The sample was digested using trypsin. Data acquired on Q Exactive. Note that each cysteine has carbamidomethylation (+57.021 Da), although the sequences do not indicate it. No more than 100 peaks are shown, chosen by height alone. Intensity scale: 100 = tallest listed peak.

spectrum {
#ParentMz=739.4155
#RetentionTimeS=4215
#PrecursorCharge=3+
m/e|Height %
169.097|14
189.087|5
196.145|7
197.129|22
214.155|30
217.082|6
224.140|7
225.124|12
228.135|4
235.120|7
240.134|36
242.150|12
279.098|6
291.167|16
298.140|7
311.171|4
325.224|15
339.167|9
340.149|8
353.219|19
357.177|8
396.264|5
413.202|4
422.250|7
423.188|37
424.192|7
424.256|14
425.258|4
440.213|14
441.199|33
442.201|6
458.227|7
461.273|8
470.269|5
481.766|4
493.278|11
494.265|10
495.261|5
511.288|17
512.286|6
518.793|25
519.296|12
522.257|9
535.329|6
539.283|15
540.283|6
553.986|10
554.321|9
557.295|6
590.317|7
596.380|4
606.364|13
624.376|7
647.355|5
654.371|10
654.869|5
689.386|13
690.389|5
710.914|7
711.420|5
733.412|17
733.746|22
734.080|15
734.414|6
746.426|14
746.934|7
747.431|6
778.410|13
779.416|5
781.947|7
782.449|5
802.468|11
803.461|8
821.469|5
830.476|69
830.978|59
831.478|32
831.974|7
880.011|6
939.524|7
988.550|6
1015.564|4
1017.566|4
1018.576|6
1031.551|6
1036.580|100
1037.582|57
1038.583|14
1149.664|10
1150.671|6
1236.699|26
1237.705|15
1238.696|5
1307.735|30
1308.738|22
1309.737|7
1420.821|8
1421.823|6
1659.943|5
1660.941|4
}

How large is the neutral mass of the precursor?
2215.225 Da = 3 × (m/z − 1.00728).

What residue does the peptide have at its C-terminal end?
Residue: lysine (K).

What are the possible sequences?
1. QLDTVPAAIASLPHIVEAVGSK (prob. 0.99)

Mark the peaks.
y(3) +GSK 291.17; y(5) +AV 461.27; y(6) +E 590.32; y(7) +V 689.39; y(8) +I 802.47; y(9) +H 939.52; y(9)^2+ 470.27; y(10) +P 1036.58; y(10)^2+ 518.79; y(11) +L 1149.66; y(12) +S 1236.70; y(13) +A 1307.74; y(14) +I 1420.82; y(14)^2+ 710.91; y(15)^2+ +A 746.43; y(16)^2+ +A 781.95; y(17) +P 1659.94; y(17)^2+ 830.48; y(18)^2+ +V 880.01; b(2) +QL 242.15; b(3) +D 357.18; b(4) +T 458.23; b(5) +V 557.30; y(10)-18 1018.58; y(17)-18^2+ 821.47; b(2)-18 224.14; b(2)-17 225.12; b(3)-18 339.17; b(3)-17 340.15; b(4)-18 440.21; b(4)-17 441.20; b(5)-18 539.28; b(8)-18 778.41; a(2) 214.16; precursor-18^3+ 733.41; int(PA) 169.10; int(DT-28) 189.09; int(VP) 197.13; int(DT) 217.08; int(AVG) 228.14; int(PH) 235.12; int(PAA) 240.13; int(PAAI) 353.22; int(DTVP) 413.20; int(PAAIA) 424.26; int(PAAIAS) 511.29; int(PHIVEA) 647.36; int(PAAIA) M+1 425.26; b(4)-17 M+1 442.20; int(PAAIAS) M+1 512.29; y(10)^2+ M+1 519.30; b(5)-18 M+1 540.28; y(7) M+1 690.39; y(14)^2+ M+1 711.42; precursor-18^3+ M+1 733.75; precursor-18^3+ M+2 734.08; precursor-18^3+ M+3 734.41; y(15)^2+ M+1 746.93; y(15)^2+ M+2 747.43; b(8)-18 M+1 779.42; y(16)^2+ M+1 782.45; y(8) M+1 803.46; y(17)^2+ M+1 830.98; y(17)^2+ M+2 831.48; y(17)^2+ M+3 831.97; y(10) M+1 1037.58; y(10) M+2 1038.58; y(11) M+1 1150.67; y(12) M+1 1237.71; y(12) M+2 1238.70; y(13) M+1 1308.74; y(13) M+2 1309.74; y(14) M+1 1421.82; y(17) M+1 1660.94